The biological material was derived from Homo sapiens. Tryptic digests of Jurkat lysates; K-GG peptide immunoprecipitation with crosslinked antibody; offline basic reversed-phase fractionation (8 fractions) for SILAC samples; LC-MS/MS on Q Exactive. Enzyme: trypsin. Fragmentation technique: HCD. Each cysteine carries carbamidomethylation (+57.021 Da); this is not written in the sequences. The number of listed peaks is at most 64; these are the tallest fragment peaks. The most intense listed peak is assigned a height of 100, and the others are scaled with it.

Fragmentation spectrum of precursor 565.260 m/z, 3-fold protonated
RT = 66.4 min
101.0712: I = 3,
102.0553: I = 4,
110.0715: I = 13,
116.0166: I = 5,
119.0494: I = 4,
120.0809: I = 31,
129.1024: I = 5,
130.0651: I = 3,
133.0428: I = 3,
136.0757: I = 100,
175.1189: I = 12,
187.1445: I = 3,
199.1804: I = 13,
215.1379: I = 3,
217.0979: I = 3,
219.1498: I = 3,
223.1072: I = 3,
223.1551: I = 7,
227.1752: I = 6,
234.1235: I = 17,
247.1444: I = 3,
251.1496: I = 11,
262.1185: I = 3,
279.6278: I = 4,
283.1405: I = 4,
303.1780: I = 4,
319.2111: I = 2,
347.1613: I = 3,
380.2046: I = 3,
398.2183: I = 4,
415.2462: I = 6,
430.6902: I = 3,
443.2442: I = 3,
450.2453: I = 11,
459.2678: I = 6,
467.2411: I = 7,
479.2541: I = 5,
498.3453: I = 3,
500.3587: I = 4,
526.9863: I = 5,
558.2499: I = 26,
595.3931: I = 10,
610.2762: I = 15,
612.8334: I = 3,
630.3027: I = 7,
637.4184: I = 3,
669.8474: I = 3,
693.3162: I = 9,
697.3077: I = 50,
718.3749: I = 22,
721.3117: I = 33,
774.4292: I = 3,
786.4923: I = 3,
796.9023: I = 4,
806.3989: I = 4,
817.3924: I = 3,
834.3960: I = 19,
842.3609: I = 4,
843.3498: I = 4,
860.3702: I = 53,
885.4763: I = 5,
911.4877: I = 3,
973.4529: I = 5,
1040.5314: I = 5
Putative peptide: HIFCYLYSCFQR
How sure: 99%
Backbone bonds with an ion: 10 of 11
Organism: Homo sapiens
Neutral mass: 1692.758 Da
Peak assignments: imm. Q at 101.0712, imm. H at 110.0715, imm. F at 120.0809, imm. C(cam) at 133.0428, imm. Y at 136.0757, y1 at 175.1189, a2 at 223.1551, b2 at 251.1496, b4++ at 279.6278, y2 at 303.1780, b3-H2O at 380.2046, b3 at 398.2183, y6++ at 430.6902, y3 at 450.2453, b4 at 558.2499, y4 at 610.2762, a5 at 693.3162, y5 at 697.3077, b5 at 721.3117, a6 at 806.3989, b6 at 834.3960, y6-H2O at 842.3609, y6-NH3 at 843.3498, y6 at 860.3702, y7 at 973.4529